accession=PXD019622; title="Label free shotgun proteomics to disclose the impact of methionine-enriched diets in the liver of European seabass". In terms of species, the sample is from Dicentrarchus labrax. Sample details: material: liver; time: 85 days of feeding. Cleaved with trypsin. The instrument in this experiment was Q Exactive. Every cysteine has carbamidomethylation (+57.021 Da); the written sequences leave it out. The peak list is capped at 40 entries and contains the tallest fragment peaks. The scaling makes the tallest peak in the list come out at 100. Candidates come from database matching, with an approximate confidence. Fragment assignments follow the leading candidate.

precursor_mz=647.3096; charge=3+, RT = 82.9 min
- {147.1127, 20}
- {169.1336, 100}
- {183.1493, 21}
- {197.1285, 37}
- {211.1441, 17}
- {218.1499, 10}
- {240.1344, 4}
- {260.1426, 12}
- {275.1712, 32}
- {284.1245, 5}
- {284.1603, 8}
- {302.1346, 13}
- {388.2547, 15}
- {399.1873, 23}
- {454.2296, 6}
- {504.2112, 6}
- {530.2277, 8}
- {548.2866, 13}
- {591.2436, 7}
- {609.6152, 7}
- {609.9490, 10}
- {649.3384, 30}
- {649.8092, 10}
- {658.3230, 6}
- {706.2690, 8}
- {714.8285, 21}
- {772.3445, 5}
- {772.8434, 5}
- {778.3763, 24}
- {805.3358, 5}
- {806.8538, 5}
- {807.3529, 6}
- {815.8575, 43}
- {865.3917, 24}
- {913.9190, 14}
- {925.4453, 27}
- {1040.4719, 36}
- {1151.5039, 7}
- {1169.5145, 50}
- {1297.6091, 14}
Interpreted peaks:
y(1) +K: 147.1127
y(2) +A: 218.1499
y(3) +G: 275.1712
y(4) +L: 388.2547
y(5) +C: 548.2866
y(6) +T: 649.3384
y(7) +E: 778.3763
y(8) +F: 925.4453
y(9) +D: 1040.4719
y(10) +E: 1169.5145
y(11) +K: 1297.6091
y(12)^2 +M: 714.8285
y(13)^2 +D: 772.3445
y(14)^2 +S: 815.8575
y(15)^2 +V: 865.3917
y(16)^2 +P: 913.9190
y(16)^3: 609.6152
b(2) +IP: 211.1441
y(10)-H2O: 1151.5039
y(14)-H2O^2: 806.8538
a(2): 183.1493
internal PV-CO: 169.1336
internal PV: 197.1285
internal MK: 260.1426
internal VSD-H2O: 284.1245
internal PVS: 284.1603
internal VSD: 302.1346
internal PVSD: 399.1873
internal DMKE: 504.2112
internal PVSDM: 530.2277
internal PVSDMK: 658.3230
y(16)^3 isotope: 609.9490
y(13)^2 isotope: 772.8434
y(14)-H2O^2 isotope: 807.3529
Call: IPVSDMKEDFETCLGAK [99%]
Formula: C83H134N20O29S2
Calculated monoisotopic mass: 1938.9067 Da
Error: +0.1 ppm
Share of listed intensity explained: 94%
Bond coverage: 16 of 16
Order not shown by the fragments: none